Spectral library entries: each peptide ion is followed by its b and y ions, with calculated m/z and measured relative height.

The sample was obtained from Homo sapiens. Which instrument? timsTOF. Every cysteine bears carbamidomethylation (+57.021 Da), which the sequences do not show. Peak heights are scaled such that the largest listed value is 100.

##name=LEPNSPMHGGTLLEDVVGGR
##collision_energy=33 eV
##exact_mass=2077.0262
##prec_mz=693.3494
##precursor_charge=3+
mz  rel. int.  Annotation
243.134  36  b2
289.162  46  y3
366.188  46  y7^2
388.230  26  y4
487.299  30  y5
541.262  24  b5
602.326  31  y6
617.798  100  b12^2
655.347  39  y13^2
731.368  29  y7
769.393  41  y15^2
812.909  21  y16^2
844.452  45  y8
845.909  33  b16^2
869.931  9  y17^2
918.457  54  y18^2
957.536  4  y9
982.978  43  y19^2
1058.584  23  y10
1172.627  15  y12
1234.589  26  b12
1309.686  17  y13

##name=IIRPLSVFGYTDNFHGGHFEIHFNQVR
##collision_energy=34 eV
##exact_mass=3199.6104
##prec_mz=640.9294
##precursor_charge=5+
mz  rel. int.  Annotation
274.187  56  y2
332.182  38  y5^2
383.277  64  b3
390.261  49  b7^2
400.712  36  y6^2
516.289  23  y4
593.413  73  b5
595.309  38  y9^2
663.357  77  y5
663.839  34  y10^2
680.445  100  b6
692.349  23  y11^2
720.860  69  y12^2
779.514  77  b7
789.390  56  y13^2
800.416  35  y6
862.924  30  y14^2
913.500  32  y7
919.945  32  y15^2
977.459  55  y16^2
983.604  14  b9
1027.983  35  y17^2
1042.543  41  y8
1109.514  40  y18^2
1383.692  26  y11
1440.713  14  y12

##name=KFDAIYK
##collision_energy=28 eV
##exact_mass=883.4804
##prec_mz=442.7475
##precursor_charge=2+
mz  rel. int.  Annotation
310.176  83  y2
423.260  64  y3
462.235  76  b4
494.297  22  y4
575.319  100  b5
609.324  41  y5
738.382  34  b6
756.393  71  y6

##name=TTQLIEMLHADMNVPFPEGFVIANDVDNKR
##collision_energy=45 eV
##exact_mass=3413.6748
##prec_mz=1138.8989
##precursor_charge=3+
mz  rel. int.  Annotation
557.329  23  b5
631.352  27  y5
674.354  77  y12^2
686.372  42  b6
746.379  54  y6
749.855  39  b13^2
787.402  29  y14^2
799.389  44  b14^2
817.412  35  b7
909.463  15  y16^2
931.459  100  y8
1044.543  28  y9
1063.008  52  b19^2
1081.539  7  y19^2
1138.593  45  b10
1139.052  14  y20^2
1143.612  33  y10
1243.100  64  y22^2
1253.620  45  b11
1299.642  7  y23^2
1347.702  72  y12

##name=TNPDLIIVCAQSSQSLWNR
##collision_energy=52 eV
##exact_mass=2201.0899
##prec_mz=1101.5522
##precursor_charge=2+
mz  rel. int.  Annotation
541.262  35  b5
588.325  79  y4
654.346  43  b6
767.430  48  b7
866.498  100  b8
1097.566  45  b10

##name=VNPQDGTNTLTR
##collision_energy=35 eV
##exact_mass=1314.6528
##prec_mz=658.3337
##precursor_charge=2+
mz  rel. int.  Annotation
389.251  89  y3
490.298  81  y4
604.341  63  y5
762.410  89  y7
877.437  100  y8
927.417  26  b9
1005.496  85  y9
1102.549  46  y10

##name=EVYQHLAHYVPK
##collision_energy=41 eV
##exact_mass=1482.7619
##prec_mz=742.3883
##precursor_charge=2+
mz  rel. int.  Annotation
244.166  93  y2
506.297  69  y4
657.299  100  b5
714.393  91  y6
770.383  39  b6
827.477  54  y7
841.420  39  b7
964.536  99  y8
978.479  25  b8
1141.542  19  b9
1240.611  13  b10

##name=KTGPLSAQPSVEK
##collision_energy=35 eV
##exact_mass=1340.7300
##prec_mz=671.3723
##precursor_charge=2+
mz  rel. int.  Annotation
276.155  92  y2
559.309  69  y5
584.340  93  b6
687.367  69  y6
758.404  59  y7
783.436  21  b8
1112.595  100  y11
1213.642  55  y12

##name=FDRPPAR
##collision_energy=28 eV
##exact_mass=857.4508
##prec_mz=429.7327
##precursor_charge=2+
mz  rel. int.  Annotation
175.119  6  y1
246.156  4  y2
263.103  5  b2
343.209  15  y3
419.204  31  b3
440.262  100  y4
516.257  13  b4
596.363  3  y5
613.309  3  b5
684.346  22  b6
711.390  4  y6

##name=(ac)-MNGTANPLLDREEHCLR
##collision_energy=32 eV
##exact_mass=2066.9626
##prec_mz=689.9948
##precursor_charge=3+
mz  rel. int.  Annotation
500.243  70  y7^2
557.757  92  y8^2
585.293  37  y4
614.299  100  y9^2
631.250  50  b6
670.841  48  y10^2
714.335  67  y5
719.367  88  y11^2
776.388  62  y12^2
811.907  81  y13^2
862.431  38  y14^2
890.942  56  y15^2
999.479  53  y7

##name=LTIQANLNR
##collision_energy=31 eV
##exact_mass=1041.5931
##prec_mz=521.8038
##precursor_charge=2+
mz  rel. int.  Annotation
289.162  18  y2
328.223  8  b3
402.246  18  y3
516.289  43  y4
587.326  55  y5
715.385  100  y6
828.469  32  y7
929.516  6  y8